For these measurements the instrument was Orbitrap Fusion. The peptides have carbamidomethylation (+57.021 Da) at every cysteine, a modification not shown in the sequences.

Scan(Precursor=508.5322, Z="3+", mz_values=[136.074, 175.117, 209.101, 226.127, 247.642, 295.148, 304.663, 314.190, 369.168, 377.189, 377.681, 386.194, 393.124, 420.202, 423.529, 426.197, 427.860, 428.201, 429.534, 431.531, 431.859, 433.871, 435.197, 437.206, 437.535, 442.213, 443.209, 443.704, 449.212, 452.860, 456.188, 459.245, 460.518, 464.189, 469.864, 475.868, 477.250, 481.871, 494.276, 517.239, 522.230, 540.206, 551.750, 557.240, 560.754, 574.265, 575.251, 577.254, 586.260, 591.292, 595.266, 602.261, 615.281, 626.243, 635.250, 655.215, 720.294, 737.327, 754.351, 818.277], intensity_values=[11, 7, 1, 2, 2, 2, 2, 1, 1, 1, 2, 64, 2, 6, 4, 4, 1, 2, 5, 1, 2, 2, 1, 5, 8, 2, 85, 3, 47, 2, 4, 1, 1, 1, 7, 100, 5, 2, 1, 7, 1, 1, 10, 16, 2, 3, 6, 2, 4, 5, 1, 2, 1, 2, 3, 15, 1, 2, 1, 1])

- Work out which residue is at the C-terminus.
  Arginine (R)

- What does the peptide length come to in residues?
  10 amino acid residues.

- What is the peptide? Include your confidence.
  1) S(ph)RS(ph)FDYNYRR: 99%

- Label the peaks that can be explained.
  175.12 y1+ +R
494.28 y3+ +YR
247.64 y3++
304.66 y4++ +N
386.19 y5++ +Y
443.70 y6++ +D
517.24 y7++ +F
452.86 y9+++ +RS(ph)
314.19 y2-NH3+
477.25 y3-NH3+
591.29 y4-NH3+
754.35 y5-NH3+
377.68 y5-NH3++
435.20 y6-NH3++
551.75 y8-H3PO4++
226.13 b2-H3PO4+
393.12 b3-H3PO4+
655.22 b5-H3PO4+
818.28 b6-H3PO4+
626.24 b9-H3PO4++
475.87 p-H3PO4+++
540.21 int. FDYN
136.07 imm Y